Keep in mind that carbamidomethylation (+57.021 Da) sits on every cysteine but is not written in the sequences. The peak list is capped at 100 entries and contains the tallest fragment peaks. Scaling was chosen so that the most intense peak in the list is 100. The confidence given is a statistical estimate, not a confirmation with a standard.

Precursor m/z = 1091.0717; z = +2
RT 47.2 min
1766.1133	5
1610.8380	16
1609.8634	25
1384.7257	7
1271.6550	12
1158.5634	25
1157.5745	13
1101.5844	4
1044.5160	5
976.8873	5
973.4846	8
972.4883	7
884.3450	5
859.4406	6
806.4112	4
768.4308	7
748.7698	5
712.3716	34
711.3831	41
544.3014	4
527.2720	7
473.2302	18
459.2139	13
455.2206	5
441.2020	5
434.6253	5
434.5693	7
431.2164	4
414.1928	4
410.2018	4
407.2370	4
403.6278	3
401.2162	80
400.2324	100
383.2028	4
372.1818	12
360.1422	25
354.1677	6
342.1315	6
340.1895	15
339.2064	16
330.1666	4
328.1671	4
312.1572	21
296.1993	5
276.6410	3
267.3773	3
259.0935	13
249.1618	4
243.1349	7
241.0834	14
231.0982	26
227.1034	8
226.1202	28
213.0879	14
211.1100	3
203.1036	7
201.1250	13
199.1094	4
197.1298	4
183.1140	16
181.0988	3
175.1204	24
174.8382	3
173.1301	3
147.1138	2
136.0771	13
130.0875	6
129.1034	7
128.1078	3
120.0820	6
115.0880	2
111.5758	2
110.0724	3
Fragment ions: 120.08 [immonium F], 173.13 [a2], 175.12 [y1], 183.11 [b2-H2O], 201.13 [b2], 312.16 [b3-H2O], 330.17 [b3], 339.21 [int(LPQ)], 340.19 [int(ELP)], 342.13 [int(DPQ[Deamidated])], 354.17 [int(EEL-H2O)], 360.14 [int(TEE)], 372.18 [int(EEL)], 401.22 [y3], 431.22 [a4], 441.20 [b4-H2O], 459.21 [b4], 473.23 [int(TEEL)], 712.37 [y6], 859.44 [y7], 973.48 [y8], 1044.52 [y9], 1158.56 [y10], 1271.66 [y11], 1384.73 [y12], 1609.86 [y14]
Match: VTEELPQLINANFPVDPQ[Deamidated]R
Assignment confidence: 70%
Alternatives: VTEELPQLINAN[Deamidated]FPVDPQR [25%]
Same sequence; the site is what is uncertain.
Taxon: Homo sapiens
Precursor neutral mass: 2180.129 Da

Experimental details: Sampled organism(s): Homo sapiens. Ions fragmented via HCD.